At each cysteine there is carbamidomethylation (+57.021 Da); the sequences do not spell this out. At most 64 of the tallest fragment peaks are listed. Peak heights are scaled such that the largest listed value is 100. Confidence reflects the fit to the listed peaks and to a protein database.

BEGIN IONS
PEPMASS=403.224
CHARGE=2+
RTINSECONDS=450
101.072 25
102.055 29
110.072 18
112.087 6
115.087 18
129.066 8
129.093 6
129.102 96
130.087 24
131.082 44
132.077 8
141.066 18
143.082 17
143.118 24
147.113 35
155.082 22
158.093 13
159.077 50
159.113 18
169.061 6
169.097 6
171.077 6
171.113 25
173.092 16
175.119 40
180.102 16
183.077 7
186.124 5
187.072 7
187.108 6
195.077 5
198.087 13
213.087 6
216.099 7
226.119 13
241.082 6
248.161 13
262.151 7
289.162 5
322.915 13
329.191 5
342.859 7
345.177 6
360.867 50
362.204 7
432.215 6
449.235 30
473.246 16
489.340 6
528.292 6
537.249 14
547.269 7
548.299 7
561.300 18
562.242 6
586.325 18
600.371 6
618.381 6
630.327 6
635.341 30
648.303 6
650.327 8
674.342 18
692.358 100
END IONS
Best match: IGSVSNTK, probability 99%
PTMs: none
Molecular formula: C33H60N10O13
Theoretical neutral mass: 804.4341 Da
Share of listed intensity explained: 38%
Cleavages seen: 7 of 7
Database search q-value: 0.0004
Protein match: F-ATPase gamma subunit (D9Q98_000222, A0A9D4TY13)
Observed mass: 804.433 Da
Stretches of unproven order: none
Peak annotations:
129.102: y1-H2O
130.087: y1-NH3
143.118: a2
147.113: y1
171.113: b2
248.161: y2
345.177: y3-NH3
362.204: y3
449.235: y4
548.299: y5
635.341: y6
674.342: y7-H2O
692.358: y7

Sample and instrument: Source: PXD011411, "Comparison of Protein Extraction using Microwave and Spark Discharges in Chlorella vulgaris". This sample is of Chlorella vulgaris origin. The protein sample was treated with trypsin for digestion. MS instrument: Q Exactive | fragmentation: HCD.